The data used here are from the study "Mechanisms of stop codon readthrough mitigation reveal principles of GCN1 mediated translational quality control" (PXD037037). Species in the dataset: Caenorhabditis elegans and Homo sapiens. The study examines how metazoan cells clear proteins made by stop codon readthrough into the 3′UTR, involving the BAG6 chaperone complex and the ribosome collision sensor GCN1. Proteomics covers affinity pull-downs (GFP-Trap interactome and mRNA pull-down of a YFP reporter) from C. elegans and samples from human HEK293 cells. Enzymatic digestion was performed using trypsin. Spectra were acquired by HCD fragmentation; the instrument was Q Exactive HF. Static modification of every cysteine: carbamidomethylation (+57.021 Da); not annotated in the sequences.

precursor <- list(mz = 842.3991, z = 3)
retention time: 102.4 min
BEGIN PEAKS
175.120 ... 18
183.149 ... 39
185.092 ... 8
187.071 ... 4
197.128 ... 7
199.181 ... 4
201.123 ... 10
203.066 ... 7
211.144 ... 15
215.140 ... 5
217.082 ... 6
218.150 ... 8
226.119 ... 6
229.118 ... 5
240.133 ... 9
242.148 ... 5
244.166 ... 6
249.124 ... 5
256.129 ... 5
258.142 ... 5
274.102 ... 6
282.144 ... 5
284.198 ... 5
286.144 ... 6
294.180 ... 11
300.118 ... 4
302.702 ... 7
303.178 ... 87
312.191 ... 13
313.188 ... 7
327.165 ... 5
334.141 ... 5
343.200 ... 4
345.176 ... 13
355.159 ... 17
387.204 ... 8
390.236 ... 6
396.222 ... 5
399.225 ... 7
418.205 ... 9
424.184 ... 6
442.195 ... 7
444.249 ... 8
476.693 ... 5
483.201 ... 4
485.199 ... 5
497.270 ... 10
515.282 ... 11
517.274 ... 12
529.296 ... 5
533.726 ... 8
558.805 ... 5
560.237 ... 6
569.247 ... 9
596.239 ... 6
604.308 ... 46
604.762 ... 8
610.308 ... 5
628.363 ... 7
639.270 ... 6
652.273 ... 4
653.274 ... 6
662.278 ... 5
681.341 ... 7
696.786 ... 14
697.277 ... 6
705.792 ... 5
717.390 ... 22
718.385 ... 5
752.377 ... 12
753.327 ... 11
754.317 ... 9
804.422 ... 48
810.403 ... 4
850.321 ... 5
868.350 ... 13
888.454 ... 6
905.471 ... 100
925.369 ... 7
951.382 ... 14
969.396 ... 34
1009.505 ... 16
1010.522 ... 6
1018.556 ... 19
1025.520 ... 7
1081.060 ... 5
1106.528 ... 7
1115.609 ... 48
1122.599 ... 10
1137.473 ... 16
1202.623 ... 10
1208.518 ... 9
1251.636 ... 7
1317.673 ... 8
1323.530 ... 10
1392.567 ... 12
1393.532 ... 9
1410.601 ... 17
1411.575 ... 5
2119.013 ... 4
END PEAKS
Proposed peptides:
#1 TN[Deamidated]GDIHNDTPAADSPITSLSVDQR - near certain, 98%
Modified residues: deamidation on N2
Intensity explained: 75%
Cleavages seen: 20 of 23
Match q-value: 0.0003
Measured neutral mass: 2524.175 Da
Order not fixed by the main ion series: T1-N2, D4-H6
Annotation:
175.120	y1
183.149	int. PI-CO
185.092	int. SP
187.071	int. AD
197.128	int. IT-H2O
201.123	int. SL
203.066	int. DS
211.144	int. PI
215.140	int. IT
217.082	b2
229.118	int. DI
240.133	int. PAA
274.102	b3
294.180	int. PIT-H2O
300.118	int. DSP
303.178	y2
312.191	int. PIT
355.159	int. PAAD
399.225	int. SPIT
418.205	y3
442.195	int. PAADS
476.693	b9-NH3²⁺
485.199	b9²⁺
517.274	y4
533.726	b10²⁺
560.237	b11-H2O²⁺
569.247	b11²⁺
604.308	y5
604.762	b12²⁺
639.270	b6
653.274	b13-H2O²⁺
662.278	b13²⁺
696.786	b14-H2O²⁺
697.277	b14-NH3²⁺
705.792	b14²⁺
717.390	y6
753.327	b7
754.317	b15²⁺
804.422	y7
850.321	b8-H2O
868.350	b8
888.454	y8-NH3
905.471	y8
951.382	b9-H2O
969.396	b9
1018.556	y9
1115.609	y10
1137.473	b11
1202.623	y11
1208.518	b12
1317.673	y12
1323.530	b13
1392.567	b14-H2O
1393.532	b14-NH3
1410.601	b14
2119.013	y20-H2O